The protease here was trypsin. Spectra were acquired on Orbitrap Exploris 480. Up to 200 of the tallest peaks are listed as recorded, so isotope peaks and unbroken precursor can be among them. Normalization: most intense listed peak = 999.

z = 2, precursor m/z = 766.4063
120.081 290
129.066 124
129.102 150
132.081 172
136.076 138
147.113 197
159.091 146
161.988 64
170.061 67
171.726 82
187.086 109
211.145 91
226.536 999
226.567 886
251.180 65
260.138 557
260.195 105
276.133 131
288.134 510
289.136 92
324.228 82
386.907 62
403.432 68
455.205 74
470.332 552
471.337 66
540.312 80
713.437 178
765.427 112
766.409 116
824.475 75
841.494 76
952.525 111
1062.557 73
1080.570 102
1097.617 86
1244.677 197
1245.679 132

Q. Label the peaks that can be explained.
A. 147.113 = y1 | 260.195 = y2 | 470.332 = y4 | 713.437 = y6 | 841.494 = y7 | 1097.617 = y9 | 1244.677 = y10 | 288.134 = b2 | 129.102 = y1-H2O | 824.475 = y7-NH3 | 952.525 = y8-NH3 | 1080.570 = y9-NH3 | 260.138 = a2 | 766.409 = p^2 | 211.145 = int(PL) | 276.133 = int(FQ) | 324.228 = int(PLL) | 120.081 = Imm-F | 159.091 = Imm-W | 289.136 = b2+i | 471.337 = y4+i | 1245.679 = y10+i

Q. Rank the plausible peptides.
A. TWFQQQGWPLLK
ID confidence: 99%
Alternative assignments: none in contention

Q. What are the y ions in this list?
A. y1, y2, y4, y6, y7, y9 and y10.